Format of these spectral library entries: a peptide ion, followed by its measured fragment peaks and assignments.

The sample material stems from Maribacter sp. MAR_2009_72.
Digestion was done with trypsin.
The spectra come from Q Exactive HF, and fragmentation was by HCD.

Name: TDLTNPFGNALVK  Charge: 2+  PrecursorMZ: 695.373
x=120.081 intensity=6 annotation=immonium F
x=129.102 intensity=17 annotation=y1-H2O
x=130.086 intensity=9 annotation=y1-NH3
x=136.076 intensity=10
x=147.113 intensity=15 annotation=y1
x=155.082 intensity=6
x=171.077 intensity=13
x=172.108 intensity=7
x=175.120 intensity=4
x=187.144 intensity=7 annotation=int(LT-CO)
x=189.087 intensity=6 annotation=a2
x=197.128 intensity=6 annotation=int(LT-H2O)
x=201.124 intensity=6
x=215.139 intensity=10 annotation=int(LT)
x=216.098 intensity=8 annotation=int(TN)
x=217.082 intensity=40 annotation=b2
x=227.102 intensity=10
x=242.151 intensity=7
x=246.181 intensity=9 annotation=y2
x=269.124 intensity=5
x=311.172 intensity=5
x=312.154 intensity=7 annotation=b3-H2O
x=324.167 intensity=18
x=325.189 intensity=6
x=330.166 intensity=20 annotation=b3
x=358.142 intensity=11
x=359.264 intensity=5 annotation=y3
x=385.207 intensity=4
x=395.191 intensity=6
x=400.167 intensity=5
x=413.204 intensity=20 annotation=b4-H2O
x=423.247 intensity=12 annotation=y8++
x=430.303 intensity=4 annotation=y4
x=431.213 intensity=11 annotation=b4
x=465.199 intensity=4
x=470.203 intensity=6
x=482.226 intensity=6
x=483.208 intensity=5
x=487.227 intensity=7 annotation=int(PFGNA)
x=488.242 intensity=5
x=510.218 intensity=5
x=527.242 intensity=6 annotation=b5-H2O
x=529.311 intensity=11
x=583.285 intensity=8
x=600.314 intensity=13 annotation=int(PFGNAL)
x=601.374 intensity=15
x=602.370 intensity=7
x=633.340 intensity=4
x=682.356 intensity=9
x=699.382 intensity=9
x=748.432 intensity=11 annotation=y7
x=770.452 intensity=22
x=771.454 intensity=26
x=828.466 intensity=4 annotation=y8-NH3
x=842.962 intensity=5
x=843.464 intensity=6
x=845.487 intensity=100 annotation=y8
x=883.531 intensity=6
x=884.543 intensity=10
x=942.514 intensity=4 annotation=y9-NH3
x=959.529 intensity=25 annotation=y9
x=985.581 intensity=11
x=1060.580 intensity=17 annotation=y10
x=1086.596 intensity=14
Estimated probability: 0.99